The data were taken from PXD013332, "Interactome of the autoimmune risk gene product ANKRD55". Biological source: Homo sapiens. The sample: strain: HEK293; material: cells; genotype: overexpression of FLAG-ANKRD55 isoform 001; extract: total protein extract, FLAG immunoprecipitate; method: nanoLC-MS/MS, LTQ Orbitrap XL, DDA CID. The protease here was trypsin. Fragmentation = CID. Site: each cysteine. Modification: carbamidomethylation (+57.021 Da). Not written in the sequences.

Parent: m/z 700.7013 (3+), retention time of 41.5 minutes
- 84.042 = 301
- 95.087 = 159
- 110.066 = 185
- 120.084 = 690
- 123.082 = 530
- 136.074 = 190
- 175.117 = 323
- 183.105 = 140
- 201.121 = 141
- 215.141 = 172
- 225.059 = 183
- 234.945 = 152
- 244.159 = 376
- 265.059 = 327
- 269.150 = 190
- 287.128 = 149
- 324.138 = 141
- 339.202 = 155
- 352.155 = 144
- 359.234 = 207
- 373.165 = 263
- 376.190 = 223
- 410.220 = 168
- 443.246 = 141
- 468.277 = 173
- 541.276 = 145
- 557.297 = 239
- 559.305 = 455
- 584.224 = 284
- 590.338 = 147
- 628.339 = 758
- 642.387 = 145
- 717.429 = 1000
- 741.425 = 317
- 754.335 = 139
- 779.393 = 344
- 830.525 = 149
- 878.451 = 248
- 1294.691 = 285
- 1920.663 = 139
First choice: TAAELAAIVGEDELSASLALR, very likely
Formula: C90H154N24O33
Bonds covered: 8 of 20
Source protein: Gem-associated protein 5 (GEMIN5, Q8TEQ6)
Position in protein: 1070-1090
Species: Homo sapiens
Precursor neutral mass: 2099.082 Da
Residues the ladder does not order: T1-E4, L5-A6, V9-E13, S15-L18, A19-L20
Fragment ions: 175.117 (y1), 359.234 (y3), 717.429 (y7), 830.525 (y8), 373.165 (b4), 557.297 (b6), 628.339 (b7), 741.425 (b8)